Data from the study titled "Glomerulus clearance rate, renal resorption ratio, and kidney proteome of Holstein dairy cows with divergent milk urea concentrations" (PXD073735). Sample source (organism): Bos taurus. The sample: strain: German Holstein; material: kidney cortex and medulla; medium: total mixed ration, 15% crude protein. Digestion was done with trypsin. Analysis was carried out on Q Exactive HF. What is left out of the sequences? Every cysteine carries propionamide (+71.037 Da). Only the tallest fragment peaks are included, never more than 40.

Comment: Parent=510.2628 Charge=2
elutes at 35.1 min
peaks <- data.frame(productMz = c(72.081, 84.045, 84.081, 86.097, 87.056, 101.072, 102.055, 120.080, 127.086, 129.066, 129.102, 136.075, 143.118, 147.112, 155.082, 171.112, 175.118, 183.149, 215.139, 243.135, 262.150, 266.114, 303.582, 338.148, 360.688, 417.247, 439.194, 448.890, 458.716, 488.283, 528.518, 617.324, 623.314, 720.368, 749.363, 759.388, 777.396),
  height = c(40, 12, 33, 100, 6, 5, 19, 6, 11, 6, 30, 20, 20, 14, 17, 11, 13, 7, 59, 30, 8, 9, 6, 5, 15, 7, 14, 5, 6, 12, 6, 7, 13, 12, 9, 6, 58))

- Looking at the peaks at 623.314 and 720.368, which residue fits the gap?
  The distance between the peaks is 97.054, which fits the residue mass of proline (P), 97.053.

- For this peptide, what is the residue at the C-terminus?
  Arginine [R].

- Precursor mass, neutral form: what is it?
  From (m/z − 1.00728) × 2 we get 1018.511 Da.

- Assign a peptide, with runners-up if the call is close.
  LEGPLATM(diox)R, 0.90

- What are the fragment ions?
  y1 at 175.118; y2 at 338.148; y3 at 439.194; y5 at 623.314; y6 at 720.368; y6++ at 360.688; y7 at 777.396; b2 at 243.135; y7-H2O at 759.388; a2 at 215.139; internal GP-CO at 127.086; internal GP at 155.082; imm. E-H2O at 84.045; imm. L/I at 86.097; imm. E at 102.055

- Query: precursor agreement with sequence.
  The error is -0.7 ppm, given a calculated m/z of 510.2631.

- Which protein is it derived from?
  Aspartate dehydrogenase domain-containing protein (ASPDH, A0AAA9RUK0), residues 321 to 329.

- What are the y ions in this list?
  y1, y2, y3, y5, y6 and y7.

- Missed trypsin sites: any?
  None.